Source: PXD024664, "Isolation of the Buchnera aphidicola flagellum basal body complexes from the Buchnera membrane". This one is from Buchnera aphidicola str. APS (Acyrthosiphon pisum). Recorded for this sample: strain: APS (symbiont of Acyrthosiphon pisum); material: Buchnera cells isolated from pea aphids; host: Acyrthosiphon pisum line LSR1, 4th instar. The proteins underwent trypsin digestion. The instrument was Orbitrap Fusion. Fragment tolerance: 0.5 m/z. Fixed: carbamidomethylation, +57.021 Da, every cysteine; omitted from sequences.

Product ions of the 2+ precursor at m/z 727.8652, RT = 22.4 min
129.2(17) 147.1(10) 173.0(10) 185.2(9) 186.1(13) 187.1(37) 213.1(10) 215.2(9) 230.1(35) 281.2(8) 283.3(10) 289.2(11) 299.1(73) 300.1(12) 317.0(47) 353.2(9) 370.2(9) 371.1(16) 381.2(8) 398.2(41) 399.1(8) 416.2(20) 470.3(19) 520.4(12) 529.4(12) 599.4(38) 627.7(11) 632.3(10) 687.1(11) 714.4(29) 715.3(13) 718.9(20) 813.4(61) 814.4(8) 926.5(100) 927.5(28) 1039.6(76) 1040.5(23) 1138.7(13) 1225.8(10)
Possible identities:
- DNSVIIVDEHTGR 0.99
PTMs: none
Formula: C60H99N19O23
Calculated monoisotopic mass: 1453.7161 Da
Mass error: -0.2 ppm
Backbone bonds with an ion: 8 of 12
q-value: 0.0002
Order not fixed by the main ion series: D1-N2, H10-R13
Assigned peaks:
129.2(17) [none] 147.1(10) [none] 173.0(10) [none] 185.2(9) [none] 186.1(13) [none] 187.1(37) [none] 213.1(10) [b_2-NH3] 215.2(9) [y_2-NH3] 230.1(35) [b_2] 281.2(8) [none] 283.3(10) [none] 289.2(11) [a_3] 299.1(73) [b_3-H2O] 300.1(12) [none] 317.0(47) [b_3] 353.2(9) [none] 370.2(9) [none] 371.1(16) [none] 381.2(8) [none] 398.2(41) [b_4-H2O] 399.1(8) [none] 416.2(20) [b_4] 470.3(19) [y_4] 520.4(12) [y_9(2+)] 529.4(12) [b_5] 599.4(38) [y_5] 627.7(11) [none] 632.3(10) [none] 687.1(11) [none] 714.4(29) [y_6] 715.3(13) [y_6+i] 718.9(20) [parent-H2O(2+)] 813.4(61) [y_7] 814.4(8) [y_7+i] 926.5(100) [y_8] 927.5(28) [y_8+i] 1039.6(76) [y_9] 1040.5(23) [y_9+i] 1138.7(13) [y_10] 1225.8(10) [y_11]